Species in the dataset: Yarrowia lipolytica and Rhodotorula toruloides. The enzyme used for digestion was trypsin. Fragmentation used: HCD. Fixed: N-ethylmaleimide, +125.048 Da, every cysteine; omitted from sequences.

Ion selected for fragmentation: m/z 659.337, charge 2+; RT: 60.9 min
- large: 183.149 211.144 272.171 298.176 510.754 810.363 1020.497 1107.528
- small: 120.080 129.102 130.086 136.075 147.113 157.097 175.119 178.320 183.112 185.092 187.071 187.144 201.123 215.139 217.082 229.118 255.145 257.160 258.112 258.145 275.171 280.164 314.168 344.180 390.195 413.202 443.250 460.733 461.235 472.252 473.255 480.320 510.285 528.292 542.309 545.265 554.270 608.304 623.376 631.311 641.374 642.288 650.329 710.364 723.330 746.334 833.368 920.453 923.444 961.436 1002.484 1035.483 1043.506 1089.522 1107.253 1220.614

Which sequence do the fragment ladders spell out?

Since the precursor at m/z 659.337 has charge 2+, its neutral mass is 1316.659 Da.

Reading from the C-terminal end, the y series starts at water plus a proton (19.018):
y1 147.113: +128.095 = K
y2 275.171: +128.058 = Q
y3 390.195: +115.024 = D
y4 461.235: +71.040 = A
y5 608.304: +147.069 = F
y6 723.330: +115.026 = D
y7 810.363: +87.033 = S
y8 923.444: +113.081 = L/I
y9 1020.497: +97.053 = P
y10 1107.528: +87.031 = S
y11 1220.614: +113.086 = L/I
How far from the last y ion to MH+? 97.05 = P

The b-ion series, read from the N-terminus, with a start of 1.007 (one proton):
b2 211.144: +210.137 = a gap that could be L/I + P
b3 298.176: +87.032 = S
b? 1043.506: +745.330 = a stretch that the mass alone does not identify
From the final b ion to the whole peptide (MH+ minus water): 256.15 = a gap that could be K + Q

Matched to PLSPLSDFADQK, 1316.661 Da calc. Telling L from I takes more than these masses.

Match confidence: firm
Assigned peaks: 1020.497 is y9; 1107.528 is y10; 183.149 is a2; 298.176 is b3; 211.144 is b2; 810.363 is y7; 510.754 is y9²⁺; 554.270 is y10²⁺; 923.444 is y8; 1220.614 is y11; 545.265 is y10-H2O²⁺; 275.171 is y2; 201.123 is internal LS; 608.304 is y5; 650.329 is prec-H2O²⁺; 258.145 is y2-NH3; 723.330 is y6; 461.235 is y4; 129.102 is y1-H2O; 413.202 is internal PLSD; 1043.506 is b10; 1089.522 is y10-H2O; 183.112 is internal LS-H2O; 147.113 is y1; 280.164 is b3-H2O; 1002.484 is y9-H2O; 257.160 is y2-H2O; 185.092 is internal SP; 187.071 is internal AD; 631.311 is internal PLSDFA; 390.195 is y3; 157.097 is internal SP-CO; 130.086 is y1-NH3; 120.080 is imm. F